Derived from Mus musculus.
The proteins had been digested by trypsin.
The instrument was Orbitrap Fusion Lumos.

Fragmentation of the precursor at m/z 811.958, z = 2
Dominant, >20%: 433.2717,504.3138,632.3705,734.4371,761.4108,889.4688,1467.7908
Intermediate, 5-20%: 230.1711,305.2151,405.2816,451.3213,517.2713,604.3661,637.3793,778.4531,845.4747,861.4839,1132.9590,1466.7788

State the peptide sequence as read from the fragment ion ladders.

Precursor: m/z 811.958; charge: 2+; neutral mass: 1621.901 Da.

The y ladder begins at 19.018 (water plus a proton) and is read from the C-terminus:
y1 451.3213: +432.3035 = K(+304.21)
y3 637.3793: +186.0580 = perhaps A + D, or E + G (order unknown)
y4 734.4371: +97.0578 = P
From the last y ion to the intact peptide (MH+): 888.47 = a gap that this step does not resolve

The b-ion series, read from the N-terminus, with a start of 1.007 (one proton):
b1 433.2717: +432.2644 = Q with the terminal +304.21
b2 504.3138: +71.0421 = A
b3 632.3705: +128.0567 = Q
b4 761.4108: +129.0403 = E
b5 889.4688: +128.0580 = Q

Partial sequence: [TMTpro]-QAQEQP(186.0580 Da)K[TMTpro].

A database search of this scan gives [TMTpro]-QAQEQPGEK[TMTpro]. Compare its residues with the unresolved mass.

Gap 186.0580 -> GE (186.064)
The whole peptide comes to 1621.892 Da, against 1621.901 measured.

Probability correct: 99%
Annotated peaks:
intact tag 305.2151
a1+ 405.2816
b1+ 433.2717
y1+ 451.3213
b2+ 504.3138
a3+ 604.3661
b3+ 632.3705
y3+ 637.3793
y4+ 734.4371
b4+ 761.4108
y5-NH3+ 845.4747
b5+ 889.4688